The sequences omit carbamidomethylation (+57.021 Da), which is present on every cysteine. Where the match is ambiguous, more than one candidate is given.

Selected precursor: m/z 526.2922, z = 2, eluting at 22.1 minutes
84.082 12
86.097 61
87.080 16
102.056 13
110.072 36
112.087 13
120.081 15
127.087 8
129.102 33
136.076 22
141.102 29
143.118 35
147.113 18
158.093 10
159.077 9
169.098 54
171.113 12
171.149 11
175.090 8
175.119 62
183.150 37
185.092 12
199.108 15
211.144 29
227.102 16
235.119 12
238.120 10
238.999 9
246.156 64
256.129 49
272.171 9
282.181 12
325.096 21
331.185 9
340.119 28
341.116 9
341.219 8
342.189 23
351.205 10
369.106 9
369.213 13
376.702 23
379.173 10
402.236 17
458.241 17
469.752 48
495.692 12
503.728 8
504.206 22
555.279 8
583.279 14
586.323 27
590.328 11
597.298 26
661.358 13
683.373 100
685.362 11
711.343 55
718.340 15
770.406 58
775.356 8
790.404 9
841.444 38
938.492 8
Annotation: 84.08: imm. K-NH3; 86.10: imm. L/I; 129.10: y1-H2O; 147.11: y1; 183.15: a2; 211.14: b2; 238.12: internal PAS-H2O; 256.13: internal PAS; 282.18: b3; 341.22: a4; 342.19: y7++; 351.21: b4-H2O; 369.21: b4; 376.70: y8-H2O++; 402.24: y4; 469.75: y10++; 586.32: y6; 683.37: y7; 770.41: y8; 841.44: y9; 938.49: y10
Shortlist:
* LPASPPSPSAK (confidence 0.99)
Modified residues: none | Elemental formula: C47H78N12O15 | Calculated monoisotopic mass: 1050.5710 Da | Error: -1.1 ppm | Matched intensity: 44% | Stretches of unproven order: P6-S7, P8-A10

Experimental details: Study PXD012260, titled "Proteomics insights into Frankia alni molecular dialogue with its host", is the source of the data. The sample was obtained from Frankia alni ACN14a. Digestion of the proteins employed trypsin. Spectrometer: Q Exactive.